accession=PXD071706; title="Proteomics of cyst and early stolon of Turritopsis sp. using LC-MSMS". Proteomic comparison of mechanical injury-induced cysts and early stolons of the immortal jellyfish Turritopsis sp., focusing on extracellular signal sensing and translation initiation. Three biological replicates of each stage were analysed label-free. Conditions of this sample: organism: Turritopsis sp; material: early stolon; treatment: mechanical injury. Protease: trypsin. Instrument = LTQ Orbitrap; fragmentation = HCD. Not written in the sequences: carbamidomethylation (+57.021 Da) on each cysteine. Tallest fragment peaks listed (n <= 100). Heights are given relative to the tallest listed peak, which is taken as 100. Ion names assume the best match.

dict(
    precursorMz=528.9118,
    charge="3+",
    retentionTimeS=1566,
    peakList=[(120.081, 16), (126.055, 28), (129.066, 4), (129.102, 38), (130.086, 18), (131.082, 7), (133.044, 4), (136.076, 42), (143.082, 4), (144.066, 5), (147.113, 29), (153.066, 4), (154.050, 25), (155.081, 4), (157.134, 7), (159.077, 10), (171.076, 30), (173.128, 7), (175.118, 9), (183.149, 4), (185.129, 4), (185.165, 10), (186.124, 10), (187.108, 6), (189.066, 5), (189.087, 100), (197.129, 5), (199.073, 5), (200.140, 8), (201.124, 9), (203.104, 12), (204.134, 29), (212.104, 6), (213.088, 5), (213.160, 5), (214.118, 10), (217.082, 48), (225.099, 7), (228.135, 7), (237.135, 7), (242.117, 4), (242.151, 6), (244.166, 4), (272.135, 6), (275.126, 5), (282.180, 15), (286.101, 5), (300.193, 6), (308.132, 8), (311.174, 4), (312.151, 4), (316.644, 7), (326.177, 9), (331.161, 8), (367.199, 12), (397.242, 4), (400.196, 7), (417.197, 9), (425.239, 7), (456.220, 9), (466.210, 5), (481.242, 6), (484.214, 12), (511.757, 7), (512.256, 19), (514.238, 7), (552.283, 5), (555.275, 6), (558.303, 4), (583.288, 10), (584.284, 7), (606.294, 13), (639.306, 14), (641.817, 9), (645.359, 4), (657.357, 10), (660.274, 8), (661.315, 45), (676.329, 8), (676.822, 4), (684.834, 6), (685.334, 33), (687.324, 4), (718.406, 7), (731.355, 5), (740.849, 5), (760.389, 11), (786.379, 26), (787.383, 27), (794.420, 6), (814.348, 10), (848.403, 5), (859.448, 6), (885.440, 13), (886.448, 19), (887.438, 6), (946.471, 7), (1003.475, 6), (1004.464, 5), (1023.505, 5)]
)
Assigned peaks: y1 (147.113), y2 (204.134), y3 (367.199), y4 (481.242), y5 (552.283), y6 (639.306), y7 (786.379), y8 (885.440), y9^2+ (511.757), y10^2+ (555.275), y13^2+ (684.834), b2 (217.082), y1-H2O (129.102), y1-NH3 (130.086), y2-H2O (186.124), y2-NH3 (187.108), y14-NH3^2+ (740.849), b2-H2O (199.073), b3-H2O (286.101), a2 (189.087), F immonium (120.081), Y immonium (136.076), y7 M+1 (787.383)
ID: SESATSHVFSANYGK (very high)
Modifications: none | Chemical formula: C68H101N19O25 | Theoretical neutral mass: 1583.7216 Da | Share of listed intensity explained: 41% | Backbone bonds with an ion: 11 of 14 | Stretches of unproven order: S1-E2, S3-T5